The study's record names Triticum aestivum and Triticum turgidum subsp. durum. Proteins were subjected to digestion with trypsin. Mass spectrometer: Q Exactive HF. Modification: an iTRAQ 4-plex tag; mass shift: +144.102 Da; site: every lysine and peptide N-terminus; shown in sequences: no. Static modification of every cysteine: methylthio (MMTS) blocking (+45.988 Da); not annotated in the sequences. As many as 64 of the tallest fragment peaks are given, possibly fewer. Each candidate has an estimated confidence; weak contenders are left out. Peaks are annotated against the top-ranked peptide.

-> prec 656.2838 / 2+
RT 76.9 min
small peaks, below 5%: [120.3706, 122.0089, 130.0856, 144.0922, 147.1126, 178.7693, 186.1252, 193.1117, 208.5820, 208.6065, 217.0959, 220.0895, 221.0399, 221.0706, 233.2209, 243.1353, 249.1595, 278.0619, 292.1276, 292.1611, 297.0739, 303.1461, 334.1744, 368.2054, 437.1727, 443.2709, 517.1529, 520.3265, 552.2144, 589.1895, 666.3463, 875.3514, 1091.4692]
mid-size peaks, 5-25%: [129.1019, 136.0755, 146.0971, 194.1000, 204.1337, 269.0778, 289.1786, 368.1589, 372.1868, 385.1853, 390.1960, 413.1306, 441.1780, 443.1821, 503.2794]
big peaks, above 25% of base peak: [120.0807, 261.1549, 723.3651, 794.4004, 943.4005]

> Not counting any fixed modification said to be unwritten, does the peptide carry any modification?
The answer is no.

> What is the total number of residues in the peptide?
Residue count: 8.

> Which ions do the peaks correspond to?
b2 390.1960, b3 503.2794, b4 666.3463, b5 723.3651, b2-H2O 372.1868, immonium Y 136.0755

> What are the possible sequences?
MNIYGCCK
How sure: 90%
Alternatives: none found

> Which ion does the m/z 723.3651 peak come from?
Ion: b5. m/z: 723.3651. Corresponds to the first 5 residues (MNIYG), charge 1+.

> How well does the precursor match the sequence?
Since the calculated m/z is 656.2851, the error works out to -2.0 ppm.

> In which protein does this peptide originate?
Uncharacterized protein (LOC123184595, A0A3B5XTA9, Triticum aestivum), residues 1218 to 1225.